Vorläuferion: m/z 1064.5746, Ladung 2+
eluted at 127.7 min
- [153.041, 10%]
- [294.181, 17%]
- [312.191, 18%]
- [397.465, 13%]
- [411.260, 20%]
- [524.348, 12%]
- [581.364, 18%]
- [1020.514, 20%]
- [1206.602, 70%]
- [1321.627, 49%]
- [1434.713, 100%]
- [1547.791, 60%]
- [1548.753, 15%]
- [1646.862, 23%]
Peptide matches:
- GIPTLVILDGETGEVITTSGR [90%]
PTMs: none
Molecular formula: C92H158N24O33
Protein: Thioredoxin domain-containing protein (CHLRE_02g093750v5, A0A2K3E1G0)
Residues: 145-165
Protein's organism: Chlamydomonas reinhardtii
Precursor neutral mass: 2127.135 Da
Fragment ions:
294.181: internal-IPT-18
312.191: internal-IPT
411.260: internal-PTLV
524.348: internal-PTLVI
581.364: b6
1206.602: y12
1321.627: y13
1434.713: y14
1547.791: y15
1646.862: y16

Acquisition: Sample from Chlamydomonas reinhardtii. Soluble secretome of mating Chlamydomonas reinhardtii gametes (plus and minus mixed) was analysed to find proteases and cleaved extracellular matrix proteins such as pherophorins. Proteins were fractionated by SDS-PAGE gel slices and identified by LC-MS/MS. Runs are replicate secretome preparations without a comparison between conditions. Sample details: material: soluble secretome of mating gametes; extract: SDS-PAGE gel slice, tryptic digest. Proteins were cut into peptides with trypsin. The mass spectrometer used for acquisition was Orbitrap Fusion.